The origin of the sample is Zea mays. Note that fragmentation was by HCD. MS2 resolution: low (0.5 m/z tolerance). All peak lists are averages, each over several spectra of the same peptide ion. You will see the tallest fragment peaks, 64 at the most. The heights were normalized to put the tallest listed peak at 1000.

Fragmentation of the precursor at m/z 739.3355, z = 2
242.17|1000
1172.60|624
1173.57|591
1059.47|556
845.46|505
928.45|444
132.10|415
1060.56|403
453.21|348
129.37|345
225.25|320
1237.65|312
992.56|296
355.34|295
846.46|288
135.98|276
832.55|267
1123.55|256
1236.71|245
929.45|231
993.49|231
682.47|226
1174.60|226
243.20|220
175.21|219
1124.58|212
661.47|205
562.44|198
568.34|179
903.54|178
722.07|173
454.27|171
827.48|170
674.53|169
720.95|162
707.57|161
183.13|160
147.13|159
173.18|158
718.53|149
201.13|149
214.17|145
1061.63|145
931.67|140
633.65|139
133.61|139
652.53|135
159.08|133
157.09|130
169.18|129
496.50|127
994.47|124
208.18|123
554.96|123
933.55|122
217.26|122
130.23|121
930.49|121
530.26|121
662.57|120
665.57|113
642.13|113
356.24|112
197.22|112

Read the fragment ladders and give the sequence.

The precursor's neutral mass is 1476.656 Da, given m/z 739.3355 and charge 2+.

y series read C-terminus first; origin at water plus a proton (19.018):
y1 175.21: +156.19 = R
y3 453.21: +278.00 = a mass that would fit D + Y, or F + M, or M + M(+15.99)
y4 568.34: +115.13 = D
y5 682.47: +114.13 = N
y6 845.46: +162.99 = Y
y7 992.56: +147.10 = perhaps F, or M(+15.99)
y8 1123.55: +130.99 = M
y9 1236.71: +113.16 = L/I
Gap between the last y ion and the whole peptide (MH+): 240.95 = a mass that would fit K/Q + L/I

b-ion series, N-terminus onward, starting at 1.007 (a proton):
b2 242.17: +241.16 = a mass that would fit K/Q + L/I
b3 355.34: +113.17 = L/I

Sequence with mass gaps: [241.16 Da]LM[147.10 Da]YND[278.00 Da]R. Any L could be I.

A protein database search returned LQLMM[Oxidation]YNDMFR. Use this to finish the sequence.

LQ accounts for the 241.16 gap (calc. 241.143).
M[Oxidation] accounts for the 147.10 gap (calc. 147.035).
MF accounts for the 278.00 gap (calc. 278.109).
Whole peptide: calculated 1476.656 Da, measured 1476.656.

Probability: 95%
Fragment matches: 175.21 = y1; 453.21 = y3; 568.34 = y4; 682.47 = y5; 845.46 = y6; 992.56 = y7; 1123.55 = y8; 562.44 = y8^2; 1236.71 = y9; 242.17 = b2; 355.34 = b3; 827.48 = y6-H2O; 225.25 = b2-NH3; 214.17 = a2; 135.98 = Imm-Y; 846.46 = y6 isotope; 993.49 = y7 isotope; 1124.58 = y8 isotope